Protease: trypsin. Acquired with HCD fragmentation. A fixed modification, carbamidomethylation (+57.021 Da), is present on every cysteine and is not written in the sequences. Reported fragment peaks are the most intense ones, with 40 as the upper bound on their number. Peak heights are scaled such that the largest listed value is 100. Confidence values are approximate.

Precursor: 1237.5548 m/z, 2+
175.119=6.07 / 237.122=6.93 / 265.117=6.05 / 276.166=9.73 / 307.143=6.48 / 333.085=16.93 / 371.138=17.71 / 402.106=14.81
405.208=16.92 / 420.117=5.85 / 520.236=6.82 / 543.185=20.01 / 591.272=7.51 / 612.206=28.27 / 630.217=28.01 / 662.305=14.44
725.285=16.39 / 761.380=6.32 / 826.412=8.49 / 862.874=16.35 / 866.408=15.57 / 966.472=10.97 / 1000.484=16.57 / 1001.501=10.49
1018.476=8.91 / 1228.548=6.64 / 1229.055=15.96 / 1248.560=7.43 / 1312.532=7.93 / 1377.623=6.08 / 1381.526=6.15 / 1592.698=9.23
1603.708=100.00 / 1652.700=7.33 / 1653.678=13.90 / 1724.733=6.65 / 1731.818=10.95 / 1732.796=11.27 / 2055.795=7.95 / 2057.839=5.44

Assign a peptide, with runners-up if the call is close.
[Gln->pyro-Glu]-QVCGDSIKPEETEQEVAADETR - 0.99

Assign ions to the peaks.
y1 at 175.119; y2 at 276.166; y3 at 405.208; y4 at 520.236; y5 at 591.272; y6 at 662.305; y7 at 761.380; y9 at 1018.476; y11 at 1248.560; y12 at 1377.623; y14 at 1603.708; y15 at 1731.818; y15²⁺ at 866.408; y17²⁺ at 966.472; b3 at 371.138; b5 at 543.185; b6 at 630.217; b6-H2O at 612.206; b7-H2O at 725.285; p-H2O²⁺ at 1228.548; internal CGD at 333.085; internal CGDS at 420.117; p-H2O²⁺ isotope at 1229.055